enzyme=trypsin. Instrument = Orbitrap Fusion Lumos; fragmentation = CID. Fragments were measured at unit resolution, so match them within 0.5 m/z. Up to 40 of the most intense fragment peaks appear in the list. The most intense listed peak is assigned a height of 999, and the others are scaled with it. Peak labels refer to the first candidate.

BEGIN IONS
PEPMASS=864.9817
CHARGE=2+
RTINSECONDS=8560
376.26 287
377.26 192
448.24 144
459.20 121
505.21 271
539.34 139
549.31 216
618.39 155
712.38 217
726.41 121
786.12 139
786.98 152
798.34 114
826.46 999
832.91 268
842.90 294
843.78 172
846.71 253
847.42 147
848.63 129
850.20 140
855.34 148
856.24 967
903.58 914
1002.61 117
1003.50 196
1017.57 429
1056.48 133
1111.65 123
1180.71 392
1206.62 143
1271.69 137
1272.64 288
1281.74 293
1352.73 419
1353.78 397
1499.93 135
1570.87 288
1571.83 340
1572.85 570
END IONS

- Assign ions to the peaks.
  376.26 = y1 | 377.26 = b1 | 448.24 = b2 | 505.21 = y2 | 549.31 = b3 | 618.39 = y3 | 712.38 = b4 | 826.46 = b5 | 856.24 = prec-H2O(2+) | 903.58 = y6 | 1017.57 = y7 | 1111.65 = b8 | 1180.71 = y8 | 1206.62 = b9-H2O | 1281.74 = y9 | 1352.73 = y10

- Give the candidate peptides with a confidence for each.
  [+229.1629]-FATYNPSTLEK[+229.1629], probability 99%

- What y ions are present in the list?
  y1, y2, y3, y6, y7, y8, y9 and y10.